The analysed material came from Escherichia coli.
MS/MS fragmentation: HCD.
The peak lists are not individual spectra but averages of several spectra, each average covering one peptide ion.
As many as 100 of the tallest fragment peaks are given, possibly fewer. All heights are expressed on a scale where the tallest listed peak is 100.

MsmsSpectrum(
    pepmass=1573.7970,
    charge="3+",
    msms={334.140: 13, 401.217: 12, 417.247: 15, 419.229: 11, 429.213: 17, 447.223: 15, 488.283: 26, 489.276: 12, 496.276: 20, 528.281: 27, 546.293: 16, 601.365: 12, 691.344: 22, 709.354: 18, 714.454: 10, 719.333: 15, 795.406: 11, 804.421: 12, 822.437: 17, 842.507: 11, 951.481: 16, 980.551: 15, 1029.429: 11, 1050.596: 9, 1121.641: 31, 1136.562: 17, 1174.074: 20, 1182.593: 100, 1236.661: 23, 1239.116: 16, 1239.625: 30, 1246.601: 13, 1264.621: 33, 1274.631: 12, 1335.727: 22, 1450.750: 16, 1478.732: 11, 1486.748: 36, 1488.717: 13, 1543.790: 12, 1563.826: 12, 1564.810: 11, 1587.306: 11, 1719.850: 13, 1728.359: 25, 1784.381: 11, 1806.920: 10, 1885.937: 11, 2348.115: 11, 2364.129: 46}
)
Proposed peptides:
1. EFGLVYLEGQQPWSLPVDIALPC[Carbamidomethyl]ATQNELDVDAAHQLIANGVK	0.99
Elemental formula: C212H328N54O66S
Calculated mass: 4718.3690 Da
Cleavages seen: 24 of 42
Marked peaks:
ion	m/z
y22++	1182.593
y22+	2364.129
y28++	1486.748
b11+	1264.621
y11+	1121.641
y23++ isotope	1239.625
b5-H2O+	528.281
y5+	488.283
y32++	1728.359
y12+	1236.661
b6-H2O+	691.344
y13+	1335.727
int(PVDIA)	496.276
y22-NH3++	1174.074
b6+	709.354
b4-H2O+	429.213
b10+	1136.562
b7+	822.437
b5+	546.293
y23++	1239.116
b8+	951.481
y14+	1450.750
b4+	447.223
y4+	417.247
b3+	334.140
y32-NH3++	1719.850
b11-H2O+	1246.601
y24++	1274.631
y15+	1563.826
b7-H2O+	804.421
y6+	601.365
a4+	419.229
y15+ isotope	1564.810
y8+	842.507
y7+	714.454
y17+	1806.920
y10+	1050.596